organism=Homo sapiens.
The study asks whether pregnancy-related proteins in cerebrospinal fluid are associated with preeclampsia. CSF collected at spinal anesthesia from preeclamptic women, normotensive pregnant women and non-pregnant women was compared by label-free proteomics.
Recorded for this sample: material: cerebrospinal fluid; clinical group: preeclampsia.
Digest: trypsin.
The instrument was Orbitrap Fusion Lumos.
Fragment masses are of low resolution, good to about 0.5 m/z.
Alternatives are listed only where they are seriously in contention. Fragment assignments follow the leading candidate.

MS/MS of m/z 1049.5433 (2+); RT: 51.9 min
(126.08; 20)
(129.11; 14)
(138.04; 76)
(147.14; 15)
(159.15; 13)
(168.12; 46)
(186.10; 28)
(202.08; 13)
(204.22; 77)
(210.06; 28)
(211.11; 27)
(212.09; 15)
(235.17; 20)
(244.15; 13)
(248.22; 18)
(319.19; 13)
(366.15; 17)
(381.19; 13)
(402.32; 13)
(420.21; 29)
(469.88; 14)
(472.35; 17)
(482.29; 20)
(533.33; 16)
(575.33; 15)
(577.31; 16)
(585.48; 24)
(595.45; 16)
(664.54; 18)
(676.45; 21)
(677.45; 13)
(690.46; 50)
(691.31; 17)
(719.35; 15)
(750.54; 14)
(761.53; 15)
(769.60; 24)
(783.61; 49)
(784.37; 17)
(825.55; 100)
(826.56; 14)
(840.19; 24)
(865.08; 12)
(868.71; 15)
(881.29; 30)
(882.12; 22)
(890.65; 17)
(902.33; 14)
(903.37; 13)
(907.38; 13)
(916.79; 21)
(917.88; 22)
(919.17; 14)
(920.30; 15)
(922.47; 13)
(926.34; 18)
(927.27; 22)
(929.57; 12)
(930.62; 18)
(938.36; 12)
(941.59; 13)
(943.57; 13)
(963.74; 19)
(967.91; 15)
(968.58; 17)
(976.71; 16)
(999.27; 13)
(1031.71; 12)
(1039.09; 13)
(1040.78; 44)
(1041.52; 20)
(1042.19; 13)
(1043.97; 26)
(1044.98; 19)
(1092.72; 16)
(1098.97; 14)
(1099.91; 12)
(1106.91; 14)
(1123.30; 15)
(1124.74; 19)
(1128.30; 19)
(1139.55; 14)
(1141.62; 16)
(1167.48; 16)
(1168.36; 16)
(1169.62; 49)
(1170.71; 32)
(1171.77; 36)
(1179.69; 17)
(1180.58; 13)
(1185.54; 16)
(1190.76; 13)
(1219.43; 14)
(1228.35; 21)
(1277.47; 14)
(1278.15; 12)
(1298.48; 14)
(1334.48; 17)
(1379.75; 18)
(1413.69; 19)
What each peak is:
mz,ion
129.11,y1-H2O
147.14,y1
159.15,imm W
244.15,b2-H2O
248.22,y2
319.19,y3
381.19,b3-H2O
420.21,y4
533.33,y5
690.46,b11 2+
719.35,y6
783.61,b12 2+
919.17,y15 2+
927.27,b6
929.57,y8
1040.78,parent-H2O 2+
1041.52,b8
1169.62,b9
1170.71,b9 isotope
1171.77,y11
1379.75,b11
Possible sequences: {"FNHRWWGGQPLWITATK": "99%"}
PTMs: none
Formula: C101H140N28O22
Monoisotopic mass: 2097.0697 Da
Precursor error: +1.1 ppm
Bonds covered: 10 of 16
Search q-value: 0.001
Observed mass: 2097.072 Da
Residues the ladder does not order: F1-N2, H3-W6, P10-L11